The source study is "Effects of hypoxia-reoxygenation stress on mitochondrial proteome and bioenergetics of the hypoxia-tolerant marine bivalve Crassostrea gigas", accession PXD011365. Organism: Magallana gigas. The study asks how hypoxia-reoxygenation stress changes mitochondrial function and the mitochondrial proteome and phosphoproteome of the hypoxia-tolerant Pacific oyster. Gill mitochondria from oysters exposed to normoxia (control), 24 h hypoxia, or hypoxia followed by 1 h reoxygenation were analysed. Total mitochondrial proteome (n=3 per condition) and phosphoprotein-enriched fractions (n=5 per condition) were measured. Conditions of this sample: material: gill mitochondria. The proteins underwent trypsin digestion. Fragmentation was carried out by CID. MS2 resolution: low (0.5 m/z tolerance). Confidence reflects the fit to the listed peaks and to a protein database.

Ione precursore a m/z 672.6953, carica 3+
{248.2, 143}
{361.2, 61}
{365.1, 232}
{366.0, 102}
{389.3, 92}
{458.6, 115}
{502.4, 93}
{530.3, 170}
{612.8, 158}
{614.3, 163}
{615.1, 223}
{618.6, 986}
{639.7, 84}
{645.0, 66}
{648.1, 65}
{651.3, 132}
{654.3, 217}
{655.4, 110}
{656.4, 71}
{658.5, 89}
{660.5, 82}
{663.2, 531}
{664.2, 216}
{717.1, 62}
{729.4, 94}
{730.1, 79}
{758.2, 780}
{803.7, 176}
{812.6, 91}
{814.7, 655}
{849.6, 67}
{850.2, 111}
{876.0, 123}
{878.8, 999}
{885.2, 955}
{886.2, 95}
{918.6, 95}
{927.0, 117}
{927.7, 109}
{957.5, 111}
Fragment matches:
248.2,y_2 +TK
648.1,y_6
530.3,y_10++
651.3,y_12++ +IE
729.4,y_14++ +VG
758.2,y_15++ +G
814.7,y_16++ +I
850.2,y_17++ +A
878.8,y_18++ +G
618.6,y_19+++ +P
389.3,b_4
502.4,b_5 +I
658.5,b_7 +GV
957.5,b_10 +GIE
885.2,b_18++
876.0,b_18-H2O++
361.2,a_4
Peptide: YPGAIGVGIEGPKEATIDTK (99%)
Modifications: none | Chemical formula: C90H146N22O30 | Bond coverage: 11 of 19 | Protein's organism: Magallana gigas | Measured neutral mass: 2015.064 Da